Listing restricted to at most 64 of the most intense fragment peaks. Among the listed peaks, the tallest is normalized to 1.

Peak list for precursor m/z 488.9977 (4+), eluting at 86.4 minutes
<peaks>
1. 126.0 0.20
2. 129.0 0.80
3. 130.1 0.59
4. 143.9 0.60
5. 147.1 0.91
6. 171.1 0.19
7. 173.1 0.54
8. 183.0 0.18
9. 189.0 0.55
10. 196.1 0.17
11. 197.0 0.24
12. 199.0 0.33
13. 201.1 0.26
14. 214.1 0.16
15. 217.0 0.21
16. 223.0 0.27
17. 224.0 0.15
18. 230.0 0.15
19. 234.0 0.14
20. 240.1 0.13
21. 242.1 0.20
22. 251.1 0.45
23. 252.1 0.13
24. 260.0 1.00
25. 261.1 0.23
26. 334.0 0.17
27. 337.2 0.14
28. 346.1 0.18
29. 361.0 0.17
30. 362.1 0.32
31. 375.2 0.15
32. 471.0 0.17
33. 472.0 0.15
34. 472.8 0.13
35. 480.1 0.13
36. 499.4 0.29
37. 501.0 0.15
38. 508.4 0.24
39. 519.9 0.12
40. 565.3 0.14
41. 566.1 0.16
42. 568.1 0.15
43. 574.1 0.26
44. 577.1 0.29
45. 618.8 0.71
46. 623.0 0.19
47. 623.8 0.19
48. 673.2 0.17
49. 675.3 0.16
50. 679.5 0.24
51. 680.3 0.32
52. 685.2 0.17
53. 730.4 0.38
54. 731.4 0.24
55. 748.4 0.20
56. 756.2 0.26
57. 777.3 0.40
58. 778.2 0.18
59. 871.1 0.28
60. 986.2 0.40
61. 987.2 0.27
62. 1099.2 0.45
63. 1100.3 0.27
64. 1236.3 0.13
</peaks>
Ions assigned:
- 147.1: y1
- 260.0: y2
- 375.2: y3
- 675.3: y6
- 508.4: y9^2
- 566.1: y10^2
- 680.3: y12^2
- 748.4: y13^2
- 217.0: b2
- 173.1: b3^2
- 129.0: y1-H2O
- 242.1: y2-H2O
- 199.0: b2-H2O
- 189.0: a2
- 499.4: y13^3 or y9-H2O^2
Potential peptides: {"DTQLHLDDAIRGQDDLK": 0.99}
Molecular formula: C81H133N25O31
Monoisotopic mass: 1951.9599 Da
Precursor mass error: +0.9 ppm
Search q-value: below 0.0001
Protein match: Myosin-4 (MYH4, Q9Y623)
Observed mass: 1951.962 Da

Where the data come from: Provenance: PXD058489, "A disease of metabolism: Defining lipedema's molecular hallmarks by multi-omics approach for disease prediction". This sample is of Homo sapiens origin. Sample conditions: run type: fraction series; material: subcutaneous adipose tissue; fraction: gel slice 1. Proteolytic enzyme: trypsin. Run on Orbitrap Fusion Lumos. Expect fragment mass errors of up to 0.5 m/z.